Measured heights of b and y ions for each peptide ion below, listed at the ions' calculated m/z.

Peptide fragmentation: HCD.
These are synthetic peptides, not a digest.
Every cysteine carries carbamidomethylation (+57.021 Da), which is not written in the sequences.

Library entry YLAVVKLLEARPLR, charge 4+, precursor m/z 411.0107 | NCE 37
'175.119': 37 <y1>
'193.132': 3 <y3²⁺>
'271.182': 6 <y4²⁺>
'277.155': 15 <b2>
'306.701': 61 <y5²⁺>
'348.192': 5 <b3>
'365.905': 5 <y9³⁺>
'371.222': 4 <y6²⁺>
'385.256': 24 <y3>
'427.764': 35 <y7²⁺>
'484.306': 78 <y8²⁺>
'541.357': 4 <y4>
'548.353': 100 <y9²⁺>
'597.888': 77 <y10²⁺>
'612.394': 6 <y5>
'647.422': 18 <y11²⁺>
'682.940': 11 <y12²⁺>
'741.437': 6 <y6>
'854.521': 8 <y7>
'967.605': 6 <y8>

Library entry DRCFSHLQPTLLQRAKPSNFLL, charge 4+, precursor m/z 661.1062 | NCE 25
'132.102': 22 <y1>
'245.186': 24 <y2>
'402.166': 42 <b6²⁺>
'458.708': 42 <b7²⁺>
'522.738': 100 <b8²⁺>
'533.319': 7 <y14³⁺>
'576.005': 4 <y15³⁺>
'584.970': 11 <b14³⁺>
'608.649': 16 <b15³⁺>
'651.348': 23 <b16³⁺>
'659.386': 4 <y17³⁺>
'666.266': 10 <b5>
'678.330': 10 <b11²⁺>
'690.382': 8 <y6>
'712.709': 11 <b18³⁺>
'750.724': 18 <b19³⁺>
'790.763': 10 <y20³⁺>
'799.475': 81 <y14²⁺>
'799.746': 44 <b20³⁺>
'803.325': 20 <b6>
'837.441': 12 <b21³⁺>
'863.504': 24 <y15²⁺>
'916.409': 8 <b7>
'920.046': 10 <y16²⁺>
'1044.468': 4 <b8>

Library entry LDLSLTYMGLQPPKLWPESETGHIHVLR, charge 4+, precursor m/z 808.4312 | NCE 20
'175.119': 1 <y1>
'229.118': 8 <b2>
'342.202': 6 <b3>
'429.234': 6 <b4>
'542.318': 3 <b5>
'643.366': 2 <b6>
'666.030': 12 <y17³⁺>
'687.860': 4 <y12²⁺>
'746.411': 1 <y19³⁺>
'765.418': 12 <y20³⁺>
'780.900': 4 <y13²⁺>
'806.429': 2 <b7>
'809.099': 100 <y21³⁺>
'837.442': 2 <y14²⁺>
'863.453': 19 <y22³⁺>
'897.135': 33 <y23³⁺>
'934.830': 9 <y24³⁺>
'937.470': 2 <b8>
'963.841': 14 <y25³⁺>
'994.491': 1 <b9>
'998.542': 8 <y17²⁺>
'1001.536': 8 <y26³⁺>
'1019.535': 2 <b27³⁺>
'1039.878': 2 <y27³⁺>
'1062.571': 2 <y18²⁺>
'1107.575': 1 <b10>
'1147.624': 2 <y20²⁺>
'1148.617': 1 <y10>
'1277.660': 1 <y11>

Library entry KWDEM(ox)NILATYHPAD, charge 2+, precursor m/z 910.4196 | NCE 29
'134.045': 1 <y1>
'205.082': 3 <y2>
'302.135': 100 <y3>
'315.182': 7 <b2>
'430.208': 9 <b3>
'439.194': 20 <y4>
'467.210': 3 <b7²⁺>
'523.752': 5 <b8²⁺>
'559.251': 8 <b4>
'559.271': 8 <b9²⁺>
'602.257': 5 <y5>
'609.795': 3 <b10²⁺>
'703.305': 15 <y6>
'706.286': 2 <b5>
'759.856': 32 <b12²⁺>
'774.342': 16 <y7>
'808.382': 5 <b13²⁺>
'820.329': 4 <b6>
'843.901': 15 <b14²⁺>
'887.426': 18 <y8>
'933.413': 14 <b7>
'1000.510': 4 <y9>
'1046.498': 9 <b8>
'1114.553': 6 <y10>
'1117.535': 9 <b9>
'1218.582': 9 <b10>
'1261.588': 4 <y11>
'1381.646': 15 <b11>
'1390.631': 3 <y12>
'1518.705': 7 <b12>

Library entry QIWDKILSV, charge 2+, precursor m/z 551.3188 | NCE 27
'118.086': 25 <y1>
'205.118': 96 <y2>
'242.150': 32 <b2>
'318.202': 11 <y3>
'392.721': 1 <b6²⁺>
'428.229': 1 <b3>
'430.747': 17 <y7²⁺>
'449.263': 2 <b7²⁺>
'487.289': 1 <y8²⁺>
'492.779': 12 <b8²⁺>
'559.381': 13 <y5>
'671.351': 3 <b5>
'674.408': 32 <y6>
'784.435': 12 <b6>
'860.488': 100 <y7>
'897.519': 18 <b7>
'973.572': 3 <y8>
'984.551': 4 <b8>

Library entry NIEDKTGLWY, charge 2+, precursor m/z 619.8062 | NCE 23
'182.081': 18 <y1>
'228.134': 47 <b2>
'351.177': 1 <b6²⁺>
'357.177': 7 <b3>
'368.160': 18 <y2>
'436.230': 1 <b8²⁺>
'481.245': 1 <y3>
'506.243': 1 <y8²⁺>
'529.269': 14 <b9²⁺>
'538.266': 1 <y4>
'562.785': 6 <y9²⁺>
'600.299': 1 <b5>
'639.314': 2 <y5>
'701.346': 3 <b6>
'758.368': 1 <b7>
'767.409': 4 <y6>
'871.452': 26 <b8>
'882.436': 19 <y7>
'1011.478': 100 <y8>
'1057.531': 12 <b9>
'1124.562': 1 <y9>

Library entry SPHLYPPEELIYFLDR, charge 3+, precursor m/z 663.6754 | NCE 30
'175.119': 9 <y1>
'185.092': 1 <b2>
'275.653': 1 <y4²⁺>
'290.146': 6 <y2>
'299.653': 1 <b5²⁺>
'322.151': 1 <b3>
'348.179': 6 <b6²⁺>
'357.184': 6 <y5²⁺>
'396.706': 5 <b7²⁺>
'403.230': 14 <y3>
'413.727': 3 <y6²⁺>
'435.235': 4 <b4>
'461.227': 7 <b8²⁺>
'470.269': 1 <y7²⁺>
'525.748': 30 <b9²⁺>
'550.298': 43 <y4>
'582.290': 26 <b10²⁺>
'598.298': 22 <b5>
'599.311': 7 <y9²⁺>
'638.832': 6 <b11²⁺>
'647.838': 1 <y10²⁺>
'695.351': 6 <b6>
'696.364': 7 <y11²⁺>
'713.362': 100 <y5>
'720.364': 2 <b12²⁺>
'793.898': 1 <b13²⁺>
'826.446': 32 <y6>
'834.438': 1 <y13²⁺>
'921.446': 6 <b8>
'939.530': 7 <y7>
'951.493': 1 <y15²⁺>
'1050.489': 23 <b9>
'1068.572': 4 <y8>
'1163.573': 16 <b10>
'1197.615': 1 <y9>
'1276.657': 3 <b11>
'1294.668': 1 <y10>

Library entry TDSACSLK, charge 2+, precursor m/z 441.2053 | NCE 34
'147.113': 33 <y1>
'217.082': 59 <b2>
'260.197': 13 <y2>
'304.114': 4 <b3>
'347.229': 25 <y3>
'507.260': 35 <y4>
'578.297': 25 <y5>
'665.329': 100 <y6>
'780.356': 32 <y7>

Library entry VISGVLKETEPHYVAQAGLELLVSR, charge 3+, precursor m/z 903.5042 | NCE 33
'175.119': 38 <y1>
'213.160': 38 <b2>
'300.192': 9 <b3>
'357.213': 25 <b4>
'456.282': 15 <b5>
'587.388': 21 <y5>
'645.856': 34 <b12²⁺>
'727.388': 35 <b13²⁺>
'776.922': 14 <b14²⁺>
'826.960': 23 <y15²⁺>
'886.536': 62 <y8>
'957.573': 54 <y9>
'1006.526': 19 <y18²⁺>
'1056.594': 24 <b10>
'1070.573': 26 <y19²⁺>
'1085.631': 57 <y10>
'1127.115': 16 <y20²⁺>
'1156.668': 100 <y11>
'1205.160': 11 <y22²⁺>
'1248.677': 31 <y23²⁺>
'1255.737': 72 <y12>
'1290.705': 10 <b12>
'1418.800': 39 <y13>
'1652.912': 29 <y15>

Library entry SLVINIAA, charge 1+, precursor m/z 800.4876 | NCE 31
'201.123': 48 <b2>
'300.192': 100 <b3>
'413.276': 17 <b4>
'527.319': 26 <b5>
'640.403': 26 <b6>